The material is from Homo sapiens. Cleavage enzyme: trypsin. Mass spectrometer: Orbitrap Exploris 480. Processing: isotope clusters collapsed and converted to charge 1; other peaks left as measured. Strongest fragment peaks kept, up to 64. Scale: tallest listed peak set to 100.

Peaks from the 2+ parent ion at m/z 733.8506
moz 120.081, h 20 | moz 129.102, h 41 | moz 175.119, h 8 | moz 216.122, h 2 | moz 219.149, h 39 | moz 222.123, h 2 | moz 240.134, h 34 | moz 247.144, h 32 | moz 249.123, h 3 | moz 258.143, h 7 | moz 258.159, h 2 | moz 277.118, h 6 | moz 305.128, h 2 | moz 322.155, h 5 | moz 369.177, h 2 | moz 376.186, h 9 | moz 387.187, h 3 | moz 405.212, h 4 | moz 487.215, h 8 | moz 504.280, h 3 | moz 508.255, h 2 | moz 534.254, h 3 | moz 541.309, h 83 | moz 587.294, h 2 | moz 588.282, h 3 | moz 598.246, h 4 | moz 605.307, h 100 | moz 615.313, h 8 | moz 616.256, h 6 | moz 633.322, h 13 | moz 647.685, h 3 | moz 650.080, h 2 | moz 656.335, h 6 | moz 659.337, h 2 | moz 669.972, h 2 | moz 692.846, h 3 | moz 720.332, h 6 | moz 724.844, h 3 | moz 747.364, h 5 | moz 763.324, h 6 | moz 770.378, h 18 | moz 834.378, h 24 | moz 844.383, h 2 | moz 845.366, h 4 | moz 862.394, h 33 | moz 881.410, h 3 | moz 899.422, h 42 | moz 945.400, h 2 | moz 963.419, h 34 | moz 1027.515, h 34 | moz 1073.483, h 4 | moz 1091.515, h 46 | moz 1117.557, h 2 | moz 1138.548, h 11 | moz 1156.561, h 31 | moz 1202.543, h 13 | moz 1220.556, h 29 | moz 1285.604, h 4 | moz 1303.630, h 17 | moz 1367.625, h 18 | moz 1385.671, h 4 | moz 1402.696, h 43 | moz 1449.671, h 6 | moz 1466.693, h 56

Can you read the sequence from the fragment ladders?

The 2+ precursor at m/z 733.8506 corresponds to a neutral mass of 1465.687 Da.

Beginning at water plus a proton (19.018), read the y ions from the C-terminus:
y1 175.119: +156.101 = R
y2 322.155: +147.036 = M(+15.99)
y4 508.255: +186.100 = a gap (could be S + V, in either order)
y5 605.307: +97.052 = P
y6 720.332: +115.025 = D
y7 834.378: +114.046 = N
y8 963.419: +129.041 = E
y9 1091.515: +128.096 = K
y10 1220.556: +129.041 = E
y11 1367.625: +147.069 = F
Taking the last y ion from MH+ leaves 99.07 = V

b series (read from the N-terminus; start 1.007, a proton):
b2 247.144: +246.137 = a gap (could be F + V, in either order)
b3 376.186: +129.042 = E
b4 504.280: +128.094 = K
b5 633.322: +129.042 = E
b6 747.364: +114.042 = N
b7 862.394: +115.030 = D

That gives VFEKENDP<gap 186.100>M[+15.9949]R; these steps do not settle the rest.

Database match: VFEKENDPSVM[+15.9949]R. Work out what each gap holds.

Gap 186.100 -> SV (186.100)
Peptide mass: 1465.687 Da (calculated).

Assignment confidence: confident
Fragment matches: {"605.307": "y5+", "541.309": "y5-CH4SO+", "1466.693": "p+", "1091.515": "y9+", "899.422": "y8-CH4SO+", "219.149": "a2+", "1027.515": "y9-CH4SO+", "240.134": "EK-H2O internal", "963.419": "y8+", "862.394": "b7+", "247.144": "b2+", "1156.561": "y10-CH4SO+", "1220.556": "y10+", "834.378": "y7+", "120.081": "imm F", "770.378": "y7-CH4SO+", "1367.625": "y11+", "1303.630": "y11-CH4SO+", "633.322": "b5+", "1202.543": "y10-H2O+", "376.186": "b3+", "615.313": "b5-H2O+", "175.119": "y1+", "487.215": "KEND internal", "258.143": "EK internal", "277.118": "FE internal", "656.335": "y6-CH4SO+", "720.332": "y6+", "747.364": "b6+", "322.155": "y2+", "405.212": "FEK internal", "845.366": "b7-NH3+", "534.254": "FEKE internal", "504.280": "b4+", "588.282": "y5-NH3+", "387.187": "EKE internal", "249.123": "FE-CO internal", "724.844": "p-H2O++", "369.177": "EKE-H2O internal", "844.383": "b7-H2O+", "508.255": "y4+", "945.400": "y8-H2O+", "305.128": "y2-NH3+", "587.294": "y5-H2O+"}